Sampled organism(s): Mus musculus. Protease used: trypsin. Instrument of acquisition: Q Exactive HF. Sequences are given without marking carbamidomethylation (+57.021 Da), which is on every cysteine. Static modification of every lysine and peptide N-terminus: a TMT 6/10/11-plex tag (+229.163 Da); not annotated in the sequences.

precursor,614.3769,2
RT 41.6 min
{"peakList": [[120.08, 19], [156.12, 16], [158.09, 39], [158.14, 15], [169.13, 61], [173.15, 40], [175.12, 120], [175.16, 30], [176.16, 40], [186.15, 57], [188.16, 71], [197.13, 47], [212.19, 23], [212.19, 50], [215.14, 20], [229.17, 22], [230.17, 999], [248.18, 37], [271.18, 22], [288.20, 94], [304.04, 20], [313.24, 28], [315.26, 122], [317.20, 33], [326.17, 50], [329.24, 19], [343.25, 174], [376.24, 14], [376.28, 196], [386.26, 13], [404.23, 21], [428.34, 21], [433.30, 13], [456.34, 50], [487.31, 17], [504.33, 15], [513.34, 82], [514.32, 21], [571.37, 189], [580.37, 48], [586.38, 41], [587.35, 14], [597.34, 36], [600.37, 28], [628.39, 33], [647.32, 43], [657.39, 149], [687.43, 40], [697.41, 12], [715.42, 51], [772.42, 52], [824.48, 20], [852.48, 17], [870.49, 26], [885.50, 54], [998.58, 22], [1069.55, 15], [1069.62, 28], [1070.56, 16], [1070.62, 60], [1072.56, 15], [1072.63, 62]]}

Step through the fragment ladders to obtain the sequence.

The precursor appears at m/z 614.3769 with charge 2+; its neutral mass is 1226.739 Da.

y ions, from the C-terminus, starting at water plus a proton (19.018):
y1 376.28: +357.26 = K(+229.16)
y2 513.34: +137.06 = H
y3 600.37: +87.03 = S
y4 657.39: +57.02 = G
y5 772.42: +115.03 = D
y6 885.50: +113.08 = L/I
From the final y ion to the full peptide (MH+): 342.25 = L/I with the terminal +229.16

b ions: N-terminus first, starting mass one proton (1.007):
b1 343.25: +342.24 = L/I with the terminal +229.16
b2 456.34: +113.09 = L/I
b3 571.37: +115.03 = D
b4 628.39: +57.02 = G
b5 715.42: +87.03 = S
b6 852.48: +137.06 = H
From: last b ion; to: whole peptide (MH+ - H2O); difference: 357.26 = K(+229.16)

The peptide LIDGSHK is the match, with a theoretical mass of 1226.739 Da. Telling L from I takes more than these masses.

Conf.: confident
Interpreted peaks:
230.17	intact tag
315.26	a1+
343.25	b1+
376.28	y1+
428.34	a2+
456.34	b2+
513.34	y2+
571.37	b3+
600.37	y3+
628.39	b4+
657.39	y4+
687.43	a5+
697.41	b5-H2O+
715.42	b5+
772.42	y5+
824.48	a6+
852.48	b6+
885.50	y6+